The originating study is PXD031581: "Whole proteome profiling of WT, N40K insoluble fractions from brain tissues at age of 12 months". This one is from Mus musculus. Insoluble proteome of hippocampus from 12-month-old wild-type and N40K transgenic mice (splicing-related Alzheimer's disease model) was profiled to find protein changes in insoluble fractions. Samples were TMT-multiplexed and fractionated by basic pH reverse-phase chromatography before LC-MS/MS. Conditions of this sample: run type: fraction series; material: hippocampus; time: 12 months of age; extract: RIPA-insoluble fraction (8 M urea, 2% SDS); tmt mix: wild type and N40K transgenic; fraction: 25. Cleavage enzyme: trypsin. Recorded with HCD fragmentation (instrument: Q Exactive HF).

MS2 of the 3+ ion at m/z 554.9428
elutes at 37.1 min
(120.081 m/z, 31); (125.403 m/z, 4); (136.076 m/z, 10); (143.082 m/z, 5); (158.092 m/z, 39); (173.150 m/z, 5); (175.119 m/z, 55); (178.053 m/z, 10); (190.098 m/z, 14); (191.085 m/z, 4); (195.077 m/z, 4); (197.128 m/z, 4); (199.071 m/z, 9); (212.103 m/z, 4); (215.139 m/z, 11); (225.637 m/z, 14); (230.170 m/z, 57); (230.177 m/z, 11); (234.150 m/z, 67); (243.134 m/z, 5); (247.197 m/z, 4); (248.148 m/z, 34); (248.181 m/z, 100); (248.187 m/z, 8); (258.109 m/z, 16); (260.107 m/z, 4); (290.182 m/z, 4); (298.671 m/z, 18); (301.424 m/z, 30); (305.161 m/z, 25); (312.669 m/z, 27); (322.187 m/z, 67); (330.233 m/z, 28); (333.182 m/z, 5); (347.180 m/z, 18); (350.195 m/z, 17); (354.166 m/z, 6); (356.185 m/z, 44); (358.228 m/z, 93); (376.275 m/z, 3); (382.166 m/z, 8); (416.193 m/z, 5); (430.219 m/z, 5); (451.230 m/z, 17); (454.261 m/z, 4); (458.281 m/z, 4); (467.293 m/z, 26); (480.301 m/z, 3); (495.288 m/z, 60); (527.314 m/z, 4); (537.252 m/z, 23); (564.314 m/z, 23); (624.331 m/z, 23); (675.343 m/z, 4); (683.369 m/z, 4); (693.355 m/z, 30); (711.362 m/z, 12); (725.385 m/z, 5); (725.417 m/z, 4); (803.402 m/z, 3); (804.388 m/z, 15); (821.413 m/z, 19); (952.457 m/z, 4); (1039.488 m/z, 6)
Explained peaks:
175.119  y1
322.187  y2
451.230  y3
564.314  y4
693.355  y5
347.180  y5^2
821.413  y6
952.457  y7
1039.488  y8
358.228  b1
495.288  b2
248.148  b2^2
624.331  b3
312.669  b3^2
711.362  b4
356.185  b4^2
158.092  y1-NH3
305.161  y2-NH3
675.343  y5-H2O
803.402  y6-H2O
804.388  y6-NH3
330.233  a1
467.293  a2
683.369  a4
215.139  internal EL-CO
243.134  internal EL
258.109  internal QE
260.107  internal MQ
120.081  immonium F
230.170  tag ion
Peptide call: [TMT6plex]-QHESMQELEFR - 99%
Formula: C68[13C]4H112N19[15N]O23S | Calculated monoisotopic mass: 1661.8034 Da | Share of listed intensity explained: 65% | Protein match: Serine/threonine-protein kinase TAO1 (Taok1, Q5F2E8) | Taxon: Mus musculus